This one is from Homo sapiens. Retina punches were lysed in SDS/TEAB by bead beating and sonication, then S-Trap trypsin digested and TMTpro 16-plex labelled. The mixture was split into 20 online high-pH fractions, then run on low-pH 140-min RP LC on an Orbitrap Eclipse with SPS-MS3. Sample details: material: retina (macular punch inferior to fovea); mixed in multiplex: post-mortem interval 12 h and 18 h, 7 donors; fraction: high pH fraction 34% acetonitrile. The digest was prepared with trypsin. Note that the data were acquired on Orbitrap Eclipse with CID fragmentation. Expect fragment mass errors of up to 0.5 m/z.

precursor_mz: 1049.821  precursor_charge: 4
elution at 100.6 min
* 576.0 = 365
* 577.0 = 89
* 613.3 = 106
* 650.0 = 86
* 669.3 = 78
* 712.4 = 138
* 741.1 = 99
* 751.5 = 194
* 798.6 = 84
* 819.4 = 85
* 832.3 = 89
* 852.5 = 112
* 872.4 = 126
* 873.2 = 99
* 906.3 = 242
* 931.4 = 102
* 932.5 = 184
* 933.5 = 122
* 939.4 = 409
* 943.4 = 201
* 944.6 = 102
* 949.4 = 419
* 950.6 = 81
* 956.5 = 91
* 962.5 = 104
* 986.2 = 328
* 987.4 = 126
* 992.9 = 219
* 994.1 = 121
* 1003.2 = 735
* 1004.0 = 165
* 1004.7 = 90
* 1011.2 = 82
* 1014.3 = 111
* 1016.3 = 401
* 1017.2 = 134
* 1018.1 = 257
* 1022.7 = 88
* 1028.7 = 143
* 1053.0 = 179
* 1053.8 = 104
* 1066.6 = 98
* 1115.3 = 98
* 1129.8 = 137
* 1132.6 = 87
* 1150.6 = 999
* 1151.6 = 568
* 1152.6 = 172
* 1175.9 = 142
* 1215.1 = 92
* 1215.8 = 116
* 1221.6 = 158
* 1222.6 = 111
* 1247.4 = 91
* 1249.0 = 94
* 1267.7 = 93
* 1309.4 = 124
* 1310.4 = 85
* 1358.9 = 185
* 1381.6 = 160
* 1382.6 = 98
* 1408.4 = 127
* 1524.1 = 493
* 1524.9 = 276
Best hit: (tmtpro)-QSLGELIGTLNAAK(tmtpro)VPADTEVVC(cam)APPTAYIDFAR
How sure: 90%
Not ruled out: none close
Modified residues: a TMTpro tag on the N-terminus, a TMTpro tag on K14 and carbamidomethylation on C23 | Monoisotopic mass: 4195.2484 Da | Explained intensity: 40% | Bonds covered: 9 of 33 | Protein match: Triosephosphate isomerase (TPI1, P60174) | Location: 20-53 | Protein's organism: Homo sapiens | Observed mass: 4195.255 Da | Residues whose order the peaks leave open: Q1-E5, I7-K14, V15-E20, T27-R34
Peak labels: 576.0 (y10++), 819.4 (b5+), 932.5 (b6+), 933.5 (b6+ M+1), 956.5 (y8+), 1003.2 (b14++), 1132.6 (y10-H2O+), 1150.6 (y10+), 1151.6 (y10+ M+1), 1221.6 (y11+), 1222.6 (y11+ M+1), 1309.4 (b20++), 1358.9 (b21++), 1381.6 (y12+), 1382.6 (y12+ M+1), 1408.4 (b22++), 1524.1 (b24++)